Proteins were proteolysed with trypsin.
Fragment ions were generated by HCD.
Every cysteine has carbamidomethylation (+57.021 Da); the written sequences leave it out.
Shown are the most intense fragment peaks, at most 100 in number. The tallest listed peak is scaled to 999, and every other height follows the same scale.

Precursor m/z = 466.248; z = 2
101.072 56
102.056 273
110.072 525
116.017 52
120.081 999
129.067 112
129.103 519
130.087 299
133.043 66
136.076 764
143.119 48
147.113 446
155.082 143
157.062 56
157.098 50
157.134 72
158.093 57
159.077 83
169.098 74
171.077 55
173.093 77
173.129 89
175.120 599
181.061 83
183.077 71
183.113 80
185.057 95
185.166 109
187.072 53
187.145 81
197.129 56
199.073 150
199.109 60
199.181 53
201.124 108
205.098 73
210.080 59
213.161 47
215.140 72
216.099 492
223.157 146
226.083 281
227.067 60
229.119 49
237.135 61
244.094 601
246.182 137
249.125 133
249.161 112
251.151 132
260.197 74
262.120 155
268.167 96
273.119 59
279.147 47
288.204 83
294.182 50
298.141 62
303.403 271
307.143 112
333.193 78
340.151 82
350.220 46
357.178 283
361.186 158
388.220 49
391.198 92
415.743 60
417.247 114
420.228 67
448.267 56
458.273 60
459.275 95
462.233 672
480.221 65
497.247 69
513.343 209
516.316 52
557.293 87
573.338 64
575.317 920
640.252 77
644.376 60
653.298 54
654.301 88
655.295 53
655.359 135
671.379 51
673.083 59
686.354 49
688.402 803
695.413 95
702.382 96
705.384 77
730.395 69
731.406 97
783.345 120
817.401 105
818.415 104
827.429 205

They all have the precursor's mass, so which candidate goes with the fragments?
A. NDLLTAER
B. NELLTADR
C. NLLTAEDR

B
b and y ions that find a matching peak: 2 for A, 7 for B and 1 for C.

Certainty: 0.95
Peak labels: E immonium = 102.056, y1-NH3 = 158.093, y1 = 175.120, a2 = 216.099, b2-H2O = 226.083, b2-NH3 = 227.067, b2 = 244.094, y2-NH3 = 273.119, b3-NH3 = 340.151, b3 = 357.178, y3 = 361.186, y4 = 462.233, y5 = 575.317, y6-NH3 = 671.379, y6 = 688.402